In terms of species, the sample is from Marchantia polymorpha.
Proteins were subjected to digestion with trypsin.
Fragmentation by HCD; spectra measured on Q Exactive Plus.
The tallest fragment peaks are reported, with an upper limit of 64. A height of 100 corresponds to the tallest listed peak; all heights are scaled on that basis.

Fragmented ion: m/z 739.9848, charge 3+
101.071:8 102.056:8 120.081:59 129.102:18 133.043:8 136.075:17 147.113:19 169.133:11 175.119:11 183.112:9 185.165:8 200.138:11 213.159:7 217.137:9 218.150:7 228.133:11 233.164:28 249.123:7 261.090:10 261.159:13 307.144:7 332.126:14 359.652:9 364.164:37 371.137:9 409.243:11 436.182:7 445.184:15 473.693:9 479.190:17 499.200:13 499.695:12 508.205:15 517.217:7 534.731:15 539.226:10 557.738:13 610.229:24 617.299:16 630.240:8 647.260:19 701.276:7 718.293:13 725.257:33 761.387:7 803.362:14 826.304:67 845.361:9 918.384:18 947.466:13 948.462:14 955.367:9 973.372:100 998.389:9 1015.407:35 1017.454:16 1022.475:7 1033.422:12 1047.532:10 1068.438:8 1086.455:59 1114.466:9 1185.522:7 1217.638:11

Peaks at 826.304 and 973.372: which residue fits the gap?
The spacing of 147.068 matches phenylalanine (F), whose residue mass is 147.068.

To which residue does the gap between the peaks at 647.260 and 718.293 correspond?
The gap equals 71.033 and corresponds to alanine (A), which has a residue mass of 71.037.

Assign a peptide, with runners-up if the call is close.
QVC[Carbamidomethyl]C[Carbamidomethyl]VANGGSVLFTDMDGC[Carbamidomethyl]K (prob. 0.99)

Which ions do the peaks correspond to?
a1 = 101.071, imm. F = 120.081, y1-H2O = 129.102, imm. C(cam) = 133.043, y1 = 147.113, int. VL-CO = 185.165, a2 = 200.138, int. VL = 213.159, b2 = 228.133, int. LF-CO = 233.164, int. FT = 249.123, int. LF = 261.159, y2 = 307.144, y3 = 364.164, b3-NH3 = 371.137, int. C[Carbamidomethyl]VAN = 445.184, y4 = 479.190, y9-H2O 2+ = 534.731, y5 = 610.229, b5-NH3 = 630.240, b5 = 647.260, b6-NH3 = 701.276, b6 = 718.293, y6 = 725.257, y7 = 826.304, y8-H2O = 955.367, y8 = 973.372, b10-H2O = 1015.407, b10 = 1033.422, y9-H2O = 1068.438, y9 = 1086.455, b11-H2O = 1114.466, y10 = 1185.522
Likely also present: LMPEAIASM[Oxidation]EIVDGEGGPGSSR/3 at m/z 740.35, with y1 = 175.119, y7 = 617.299, y9 = 803.362, y10 = 918.384, y11 = 1017.454